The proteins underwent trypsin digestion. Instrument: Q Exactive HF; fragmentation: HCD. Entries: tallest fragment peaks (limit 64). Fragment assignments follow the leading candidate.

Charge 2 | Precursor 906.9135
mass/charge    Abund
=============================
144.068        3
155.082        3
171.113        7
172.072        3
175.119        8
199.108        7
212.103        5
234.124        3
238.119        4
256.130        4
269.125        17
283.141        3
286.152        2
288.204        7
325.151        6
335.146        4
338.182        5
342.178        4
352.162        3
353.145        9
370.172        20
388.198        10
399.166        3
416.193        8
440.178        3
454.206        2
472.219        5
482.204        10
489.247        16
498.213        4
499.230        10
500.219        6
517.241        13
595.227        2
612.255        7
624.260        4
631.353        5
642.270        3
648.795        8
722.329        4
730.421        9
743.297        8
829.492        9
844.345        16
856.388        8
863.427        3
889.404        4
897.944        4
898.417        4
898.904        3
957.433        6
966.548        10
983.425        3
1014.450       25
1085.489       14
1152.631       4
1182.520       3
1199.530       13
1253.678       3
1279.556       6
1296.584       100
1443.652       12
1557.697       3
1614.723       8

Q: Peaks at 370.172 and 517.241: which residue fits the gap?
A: The peaks are 147.069 apart, matching phenylalanine (F) with residue mass 147.068.

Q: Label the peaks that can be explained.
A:
| m/z | ion |
|---|---|
| 175.119 | y1 |
| 335.146 | y2 |
| 498.213 | y3 |
| 612.255 | y4 |
| 743.297 | y5 |
| 844.345 | y6 |
| 957.433 | y7 |
| 1014.450 | y8 |
| 1085.489 | y9 |
| 1199.530 | y10 |
| 1296.584 | y11 |
| 648.795 | y11²⁺ |
| 1443.652 | y12 |
| 722.329 | y12²⁺ |
| 1557.697 | y13 |
| 1614.723 | y14 |
| 199.108 | b2 |
| 256.130 | b3 |
| 370.172 | b4 |
| 517.241 | b5 |
| 856.388 | b9 |
| 595.227 | y4-NH3 |
| 1279.556 | y11-NH3 |
| 238.119 | b3-H2O |
| 352.162 | b4-H2O |
| 353.145 | b4-NH3 |
| 499.230 | b5-H2O |
| 500.219 | b5-NH3 |
| 171.113 | a2 |
| 342.178 | a4 |
| 489.247 | a5 |
| 155.082 | int. PG |
| 172.072 | int. GN |
| 212.103 | int. PN |
| 269.125 | int. PGN |
| 283.141 | int. PNA |
| 416.193 | int. PGNF |

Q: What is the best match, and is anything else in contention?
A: TPGNFPNAGLTMNYC[Carbamidomethyl]R
How sure: 99%

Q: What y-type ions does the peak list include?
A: y1, y2, y3, y4, y5, y6, y7, y8, y9, y10, y11, y12, y13 and y14.